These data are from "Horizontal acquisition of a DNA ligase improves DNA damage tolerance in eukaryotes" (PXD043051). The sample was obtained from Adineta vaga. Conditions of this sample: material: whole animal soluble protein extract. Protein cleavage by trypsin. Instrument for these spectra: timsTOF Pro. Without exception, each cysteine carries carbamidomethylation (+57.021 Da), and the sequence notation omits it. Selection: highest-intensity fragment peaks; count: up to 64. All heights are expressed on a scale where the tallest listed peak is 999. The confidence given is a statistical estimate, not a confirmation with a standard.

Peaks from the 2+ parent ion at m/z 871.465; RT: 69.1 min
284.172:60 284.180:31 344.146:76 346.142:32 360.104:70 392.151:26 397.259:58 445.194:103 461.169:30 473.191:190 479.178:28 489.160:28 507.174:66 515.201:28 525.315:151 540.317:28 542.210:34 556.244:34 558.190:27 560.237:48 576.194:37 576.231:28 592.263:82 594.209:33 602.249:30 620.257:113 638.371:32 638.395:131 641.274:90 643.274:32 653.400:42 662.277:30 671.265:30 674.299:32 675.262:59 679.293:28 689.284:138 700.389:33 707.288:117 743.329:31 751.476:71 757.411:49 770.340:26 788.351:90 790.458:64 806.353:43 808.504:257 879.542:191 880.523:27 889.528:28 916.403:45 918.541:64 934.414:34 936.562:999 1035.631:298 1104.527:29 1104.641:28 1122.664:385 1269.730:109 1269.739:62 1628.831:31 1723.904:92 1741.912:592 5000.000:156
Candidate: IDDEFSVGAGLLQIHK
Est. probability: 0.99
Modified residues: none | Elemental formula: C78H124N20O25 | Calculated mass: 1740.9046 Da | Backbone bonds with an ion: 14 of 15 | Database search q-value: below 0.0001 | Neutral mass: 1740.915 Da | Residues whose order the peaks leave open: H15-K16
Fragment assignments:
- y9, 936.562
- parent, 1741.912
- y11, 1122.664
- y10, 1035.631
- y7, 808.504
- y8, 879.542
- b4, 473.191
- y4, 525.315
- b6-H2O, 689.284
- y5, 638.395
- b6, 707.288
- b5, 620.257
- y12, 1269.730
- a4, 445.194
- b7-H2O, 788.351
- a5, 592.263
- b3, 344.146
- y6, 751.476
- int DDE, 360.104
- int DDEF, 507.174
- y2, 284.172
- y3, 397.259
- y14 2+, 757.411
- b9-H2O, 916.403
- b7, 806.353
- b9, 934.414
- y15, 1628.831
- b5-H2O, 602.249
- b11, 1104.527
- int DEFS, 479.178
- y11-H2O, 1104.641
- a6, 679.293